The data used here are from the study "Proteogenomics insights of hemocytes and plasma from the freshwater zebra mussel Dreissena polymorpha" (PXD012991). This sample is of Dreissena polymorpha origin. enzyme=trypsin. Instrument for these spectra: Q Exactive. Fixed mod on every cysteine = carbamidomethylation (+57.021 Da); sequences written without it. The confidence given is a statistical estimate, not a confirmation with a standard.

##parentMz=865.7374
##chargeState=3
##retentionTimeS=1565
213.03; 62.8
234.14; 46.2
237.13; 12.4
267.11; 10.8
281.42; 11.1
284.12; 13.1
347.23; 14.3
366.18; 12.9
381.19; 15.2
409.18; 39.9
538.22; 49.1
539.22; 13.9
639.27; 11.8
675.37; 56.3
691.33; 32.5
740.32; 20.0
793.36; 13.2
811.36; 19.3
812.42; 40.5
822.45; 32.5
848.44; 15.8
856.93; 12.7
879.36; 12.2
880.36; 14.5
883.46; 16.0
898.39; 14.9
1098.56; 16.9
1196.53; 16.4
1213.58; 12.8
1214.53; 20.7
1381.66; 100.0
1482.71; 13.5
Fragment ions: 234.14 (y2), 347.23 (y3), 675.37 (y7), 812.42 (y8), 883.46 (y9), 1098.56 (y11), 1213.58 (y12), 1381.66 (y14), 691.33 (y14++), 1482.71 (y15), 409.18 (b4), 538.22 (b5), 639.27 (b6), 740.32 (b7), 811.36 (b8), 898.39 (b9), 1214.53 (b12), 793.36 (b8-H2O), 880.36 (b9-H2O), 1196.53 (b12-H2O), 237.13 (int. VH), 267.11 (int. HE), 284.12 (int. PAD), 366.18 (int. VHE)
Rank 1: GDVHETTASSQTPADSQAHGDGVLSK (confidence 99%)
Mass error: +2.3 ppm | Explained intensity: 78% | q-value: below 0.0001 | Species: Dreissena polymorpha | Residues the ladder does not order: G1-H4, S10-Q11, P13-A14, S16-Q17, G20-V23, S25-K26